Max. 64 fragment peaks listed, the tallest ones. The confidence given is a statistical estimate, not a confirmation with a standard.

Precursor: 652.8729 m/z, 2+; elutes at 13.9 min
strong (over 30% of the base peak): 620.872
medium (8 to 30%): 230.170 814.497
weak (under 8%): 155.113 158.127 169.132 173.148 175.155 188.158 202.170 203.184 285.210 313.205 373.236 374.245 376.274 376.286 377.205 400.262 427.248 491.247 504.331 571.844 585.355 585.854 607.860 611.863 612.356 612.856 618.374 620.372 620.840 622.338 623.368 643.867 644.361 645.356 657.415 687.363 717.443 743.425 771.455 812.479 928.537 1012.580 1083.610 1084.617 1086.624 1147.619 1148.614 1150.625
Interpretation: (+229.16)-M(+15.99)NPVNQK(+229.16) (prob. 99%)
Elemental formula: C50[13C]8H99N13[15N]2O16S; Precursor mass error: -0.9 ppm; Intensity explained: 66%; Bond coverage: 6 of 6; Protein match: phosphopyruvate hydratase (HaLaN_24834, A0A699ZXB8); Position in protein: 125-131; Measured neutral mass: 1303.731 Da
Fragment annotation: 230.17: cleaved tag | 376.27: y1 | 377.21: b1 | 427.25: b2-CH4SO | 491.25: b2 | 504.33: y2 | 618.37: y3 | 620.87: parent-CH4SO^2 | 623.37: b4-CH4SO | 643.87: parent-H2O^2 | 644.36: parent-NH3^2 | 687.36: b4 | 717.44: y4 | 814.50: y5 | 928.54: y6

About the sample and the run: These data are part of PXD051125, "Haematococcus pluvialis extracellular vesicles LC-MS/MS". Sample details: organism: Haematococcus pluvialis; material: extracellular vesicles from culture medium; treatment: high light (350 µmol/m2/s) and sodium acetate (45 mM) stress; extract: exosome protein extraction kit, tryptic peptides; method: TMT labelling, HPLC fractionation, LC-MS/MS. For digestion, trypsin was used.